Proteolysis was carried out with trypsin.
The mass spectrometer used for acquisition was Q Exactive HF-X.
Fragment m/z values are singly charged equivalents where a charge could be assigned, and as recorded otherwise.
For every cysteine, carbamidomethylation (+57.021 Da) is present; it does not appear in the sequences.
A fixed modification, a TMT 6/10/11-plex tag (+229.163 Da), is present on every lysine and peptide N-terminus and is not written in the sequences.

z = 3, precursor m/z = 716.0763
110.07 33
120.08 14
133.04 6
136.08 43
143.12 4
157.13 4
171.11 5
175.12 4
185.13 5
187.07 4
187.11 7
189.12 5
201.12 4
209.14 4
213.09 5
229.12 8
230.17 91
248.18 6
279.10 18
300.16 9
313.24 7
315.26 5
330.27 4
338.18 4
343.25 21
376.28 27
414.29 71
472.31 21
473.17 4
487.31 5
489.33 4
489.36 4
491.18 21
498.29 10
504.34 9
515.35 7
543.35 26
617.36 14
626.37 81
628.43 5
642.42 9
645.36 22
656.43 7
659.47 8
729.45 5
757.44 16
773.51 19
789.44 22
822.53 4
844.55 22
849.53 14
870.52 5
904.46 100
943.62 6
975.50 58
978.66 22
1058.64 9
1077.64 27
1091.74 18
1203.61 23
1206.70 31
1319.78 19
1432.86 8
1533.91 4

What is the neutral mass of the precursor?
2145.207 Da. Working: subtract the proton mass 1.00728 from the m/z, then multiply by 3.

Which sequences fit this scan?
LAPDYDALDVANKIGI
Certainty: 99%
Other possibilities: -

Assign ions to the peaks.
136.08 is Imm-Y; 157.13 is int AL-CO; 171.11 is y2-H2O; 185.13 is int AL; 187.07 is int DA; 189.12 is y2; 201.12 is int LD-CO; 213.09 is int PD; 229.12 is int LD; 230.17 is cleaved tag; 279.10 is int DY; 300.16 is int DAL; 315.26 is a1; 343.25 is b1; 414.29 is b2; 472.31 is y7²⁺; 491.18 is int PDYD; 543.35 is int ANK; 626.37 is b4; 642.42 is int VANK; 656.43 is int ANKI; 659.47 is y4; 773.51 is y5; 789.44 is b5; 844.55 is y6; 904.46 is b6; 943.62 is y7; 975.50 is b7; 1058.64 is y8; 1203.61 is b9

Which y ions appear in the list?
y2, y4, y5, y6, y7 and y8.

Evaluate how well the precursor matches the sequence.
The computed m/z is 716.0768; the error is therefore -0.8 ppm.

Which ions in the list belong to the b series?
b1, b2, b4, b5, b6, b7 and b9.